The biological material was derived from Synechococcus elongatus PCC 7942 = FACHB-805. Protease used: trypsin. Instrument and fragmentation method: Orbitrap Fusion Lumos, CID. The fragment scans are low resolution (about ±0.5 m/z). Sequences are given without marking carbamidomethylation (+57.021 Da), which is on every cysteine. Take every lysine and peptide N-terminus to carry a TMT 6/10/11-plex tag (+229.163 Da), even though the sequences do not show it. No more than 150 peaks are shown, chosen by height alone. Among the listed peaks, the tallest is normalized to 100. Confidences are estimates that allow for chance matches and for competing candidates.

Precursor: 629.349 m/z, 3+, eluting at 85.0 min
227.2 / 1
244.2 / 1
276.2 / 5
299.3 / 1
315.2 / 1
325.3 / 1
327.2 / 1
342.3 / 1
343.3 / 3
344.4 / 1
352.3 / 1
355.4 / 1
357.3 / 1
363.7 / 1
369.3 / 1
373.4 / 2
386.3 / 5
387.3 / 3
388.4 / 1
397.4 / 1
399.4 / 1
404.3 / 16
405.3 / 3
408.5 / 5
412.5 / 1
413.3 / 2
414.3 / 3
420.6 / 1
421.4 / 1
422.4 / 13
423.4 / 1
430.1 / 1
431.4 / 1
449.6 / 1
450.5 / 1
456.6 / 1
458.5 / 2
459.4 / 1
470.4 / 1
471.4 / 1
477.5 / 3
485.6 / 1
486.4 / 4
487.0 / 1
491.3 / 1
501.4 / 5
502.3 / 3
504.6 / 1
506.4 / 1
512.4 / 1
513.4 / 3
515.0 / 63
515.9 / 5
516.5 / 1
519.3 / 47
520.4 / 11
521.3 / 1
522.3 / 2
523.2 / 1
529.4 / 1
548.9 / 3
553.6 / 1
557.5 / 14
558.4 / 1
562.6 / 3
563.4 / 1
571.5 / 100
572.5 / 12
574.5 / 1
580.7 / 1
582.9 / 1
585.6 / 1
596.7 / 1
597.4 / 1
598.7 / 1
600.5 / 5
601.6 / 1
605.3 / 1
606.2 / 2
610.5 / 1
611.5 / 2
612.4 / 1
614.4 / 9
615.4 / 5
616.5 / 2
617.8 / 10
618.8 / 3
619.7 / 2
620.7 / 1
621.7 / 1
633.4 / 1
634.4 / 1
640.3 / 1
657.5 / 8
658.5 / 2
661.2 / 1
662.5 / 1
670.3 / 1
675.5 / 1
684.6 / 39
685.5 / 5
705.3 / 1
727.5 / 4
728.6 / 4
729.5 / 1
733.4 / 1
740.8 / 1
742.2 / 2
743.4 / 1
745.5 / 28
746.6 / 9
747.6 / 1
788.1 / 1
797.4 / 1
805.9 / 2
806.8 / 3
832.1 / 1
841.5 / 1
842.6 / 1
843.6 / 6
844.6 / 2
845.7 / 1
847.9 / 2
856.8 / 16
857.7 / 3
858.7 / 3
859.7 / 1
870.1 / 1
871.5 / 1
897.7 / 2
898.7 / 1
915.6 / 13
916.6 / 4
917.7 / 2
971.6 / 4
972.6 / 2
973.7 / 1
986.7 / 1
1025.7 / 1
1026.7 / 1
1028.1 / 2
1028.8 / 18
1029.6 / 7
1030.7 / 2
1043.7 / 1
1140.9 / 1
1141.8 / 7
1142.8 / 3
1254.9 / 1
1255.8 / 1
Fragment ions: 276.2 (y2 +TR), 404.3 (y3 +Q), 519.3 (y4 +D), 745.5 (y6 +LL), 915.6 (y8 +GL), 522.3 (y9++ +Q), 343.3 (b1 +I), 414.3 (b2 +A), 600.5 (b4 +GE), 657.5 (b5 +G), 843.6 (b6 +W), 422.4 (b6++), 971.6 (b7 +Q), 486.4 (b7++), 1028.8 (b8 +G), 515.0 (b8++), 1141.8 (b9 +L), 571.5 (b9++), 684.6 (b11++ +LL), 742.2 (b12++ +D), 856.8 (b14++ +QT), 501.4 (y4-H2O), 614.4 (y5-H2O), 727.5 (y6-H2O), 513.4 (y9-H2O++), 477.5 (b7-H2O++), 562.6 (b9-H2O++), 405.3 (y3 isotope), 520.4 (y4 isotope), 601.6 (b4 isotope), 658.5 (b5 isotope), 746.6 (y6 isotope), 844.6 (b6 isotope), 916.6 (y8 isotope), 972.6 (b7 isotope), 1029.6 (b8 isotope), 1142.8 (b9 isotope)
Top hit: IAGEGWQGLLLDQTR
Probability: 0.99
Other candidates: none
Calculated monoisotopic mass: 1885.0261 Da | Measured neutral mass: 1885.025 Da | Stretches of unproven order: G3-E4